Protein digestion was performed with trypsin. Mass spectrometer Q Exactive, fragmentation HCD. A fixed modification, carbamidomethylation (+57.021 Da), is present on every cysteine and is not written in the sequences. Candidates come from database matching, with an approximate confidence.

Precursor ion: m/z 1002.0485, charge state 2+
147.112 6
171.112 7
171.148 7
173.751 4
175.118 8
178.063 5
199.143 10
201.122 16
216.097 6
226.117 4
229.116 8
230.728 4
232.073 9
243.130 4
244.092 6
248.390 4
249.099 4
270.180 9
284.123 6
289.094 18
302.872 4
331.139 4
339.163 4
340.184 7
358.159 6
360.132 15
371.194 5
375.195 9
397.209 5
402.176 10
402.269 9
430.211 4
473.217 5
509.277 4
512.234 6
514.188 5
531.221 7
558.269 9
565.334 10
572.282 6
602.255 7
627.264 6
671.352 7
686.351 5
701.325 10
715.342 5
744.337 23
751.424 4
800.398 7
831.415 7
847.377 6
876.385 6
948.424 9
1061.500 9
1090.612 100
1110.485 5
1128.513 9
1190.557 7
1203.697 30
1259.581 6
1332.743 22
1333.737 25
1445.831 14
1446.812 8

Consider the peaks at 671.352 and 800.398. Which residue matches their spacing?
The gap comes to 129.046. The residue that fits is glutamate (E), residue mass 129.043.

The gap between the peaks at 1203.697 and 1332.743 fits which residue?
They sit 129.046 apart, and that matches glutamate (E) (residue mass 129.043).

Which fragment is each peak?
y1 = 147.112, y4 = 402.269, y5 = 565.334, y7 = 751.424, y10 = 1090.612, y11 = 1203.697, y12 = 1332.743, y13 = 1445.831, b2 = 199.143, b3 = 270.180, b4 = 430.211, b5 = 558.269, b6 = 671.352, b7 = 800.398, a2 = 171.148, internal-VA = 171.112, internal-AC = 232.073, internal-CQ = 289.094, internal-EIP = 340.184, internal-ACQ = 360.132, internal-QLE = 371.194, internal-ACQL = 473.217, internal-CQLE = 531.221, y12 isotope = 1333.737

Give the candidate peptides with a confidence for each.
VVACQLEIPLESVYAALK (firm, 99%)

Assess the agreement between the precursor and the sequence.
Compared with the calculated m/z (1002.0477), the error amounts to +0.8 ppm.

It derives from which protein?
Ribokinase (TRIADDRAFT_38171, B3S6D9, Trichoplax adhaerens), residues 122 to 139.